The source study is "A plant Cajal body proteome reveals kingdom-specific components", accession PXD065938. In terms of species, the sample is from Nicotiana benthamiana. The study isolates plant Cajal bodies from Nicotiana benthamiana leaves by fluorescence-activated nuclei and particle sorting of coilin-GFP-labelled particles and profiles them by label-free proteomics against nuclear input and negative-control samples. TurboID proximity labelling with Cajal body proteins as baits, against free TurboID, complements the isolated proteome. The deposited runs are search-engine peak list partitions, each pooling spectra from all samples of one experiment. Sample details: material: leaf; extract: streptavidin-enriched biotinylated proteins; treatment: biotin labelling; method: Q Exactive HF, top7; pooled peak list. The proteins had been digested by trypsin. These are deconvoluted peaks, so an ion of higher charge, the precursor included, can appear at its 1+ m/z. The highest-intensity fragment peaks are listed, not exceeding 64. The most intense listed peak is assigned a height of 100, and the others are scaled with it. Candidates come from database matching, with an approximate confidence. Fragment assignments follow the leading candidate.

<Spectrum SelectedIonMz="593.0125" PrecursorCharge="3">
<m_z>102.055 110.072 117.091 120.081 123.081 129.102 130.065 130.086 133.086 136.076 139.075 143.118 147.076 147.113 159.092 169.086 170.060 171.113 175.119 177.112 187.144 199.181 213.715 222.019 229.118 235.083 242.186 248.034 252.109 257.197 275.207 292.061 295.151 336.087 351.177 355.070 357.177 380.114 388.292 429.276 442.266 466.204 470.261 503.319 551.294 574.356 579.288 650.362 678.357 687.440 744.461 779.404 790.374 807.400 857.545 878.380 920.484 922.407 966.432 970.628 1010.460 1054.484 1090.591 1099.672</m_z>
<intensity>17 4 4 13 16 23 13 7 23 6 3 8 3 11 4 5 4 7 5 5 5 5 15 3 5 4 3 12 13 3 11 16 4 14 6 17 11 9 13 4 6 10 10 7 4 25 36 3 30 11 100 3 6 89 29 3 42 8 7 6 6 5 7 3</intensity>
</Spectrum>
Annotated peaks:
147.113,y1 +K
275.207,y2 +K
388.292,y3 +I
503.319,y4 +D
574.356,y5 +A
687.440,y6 +I
744.461,y7 +G
857.545,y8 +L
429.276,y8²⁺
970.628,y9 +L
1099.672,y10 +E
252.109,b2 +NH
351.177,b3 +V
466.204,b4 +D
579.288,b5 +L
678.357,b6 +V
807.400,b7 +E
920.484,b8 +L
1090.591,b10 +LG
129.102,y1-H2O
130.086,y1-NH3
257.197,y2-H2O
235.083,b2-NH3
790.374,b7-NH3
551.294,a5
650.362,a6
779.404,a7
143.118,LG-CO internal
171.113,LG internal
229.118,DL internal
242.186,IK internal
357.177,GIAD internal
102.055,imm E
110.072,imm H
Peptide: NHVDLVELLGIADIKK
Estimated confidence: almost certain
PTMs: none
Neutral mass: 1776.016 Da
Order taken from the database: N1-H2